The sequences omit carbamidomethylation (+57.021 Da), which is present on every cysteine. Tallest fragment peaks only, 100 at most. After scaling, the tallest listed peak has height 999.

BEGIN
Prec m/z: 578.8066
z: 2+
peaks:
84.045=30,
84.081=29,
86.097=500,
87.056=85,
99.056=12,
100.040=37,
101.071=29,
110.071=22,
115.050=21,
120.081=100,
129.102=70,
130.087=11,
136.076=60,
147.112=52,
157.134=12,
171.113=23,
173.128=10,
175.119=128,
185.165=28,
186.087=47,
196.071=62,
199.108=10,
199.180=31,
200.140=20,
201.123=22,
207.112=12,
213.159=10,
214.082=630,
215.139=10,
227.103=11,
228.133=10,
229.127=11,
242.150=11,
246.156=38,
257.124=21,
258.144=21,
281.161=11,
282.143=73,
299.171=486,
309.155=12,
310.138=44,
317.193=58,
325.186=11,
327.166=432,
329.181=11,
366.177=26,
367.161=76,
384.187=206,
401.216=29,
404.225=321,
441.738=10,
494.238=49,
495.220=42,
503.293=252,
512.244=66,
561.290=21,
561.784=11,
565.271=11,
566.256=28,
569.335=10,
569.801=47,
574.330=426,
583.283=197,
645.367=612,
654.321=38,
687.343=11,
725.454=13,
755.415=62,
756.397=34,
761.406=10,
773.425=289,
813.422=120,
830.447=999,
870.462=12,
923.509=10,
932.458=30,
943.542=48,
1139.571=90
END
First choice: (+27.99)-ANLGQAAVSAAR
Est. probability: 55%
Ion assignments:
- imm. Q-17, 84.045
- imm. L/I, 86.097
- imm. N, 87.056
- b1, 100.040
- imm. Q, 101.071
- internal-LG, 171.113
- y1, 175.119
- a2, 186.087
- b2-18, 196.071
- internal-NL-28, 200.140
- b2, 214.082
- internal-NL, 228.133
- y2-17, 229.127
- internal-AAV, 242.150
- y2, 246.156
- internal-GQA, 257.124
- internal-AVS, 258.144
- a3, 299.171
- b3-18, 309.155
- b3-17, 310.138
- y3, 317.193
- b3, 327.166
- internal-AAVS, 329.181
- b4-18, 366.177
- b4-17, 367.161
- b4, 384.187
- y4, 404.225
- b5-18, 494.238
- b5-17, 495.220
- y5, 503.293
- b5, 512.244
- b6-18, 565.271
- b6-17, 566.256
- p-18(2+), 569.801
- y6, 574.330
- b6, 583.283
- y7, 645.367
- b7, 654.321
- y8-18, 755.415
- y8-17, 756.397
- y8, 773.425
- y9-17, 813.422
- y9, 830.447

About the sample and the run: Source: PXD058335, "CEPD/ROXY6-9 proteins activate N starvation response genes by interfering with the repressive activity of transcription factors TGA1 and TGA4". The sample under study is from Arabidopsis thaliana. The peptides result from digestion with trypsin. Which instrument? Q Exactive HF. Fragment peaks have been charge-reduced to 1+ wherever their charge could be determined.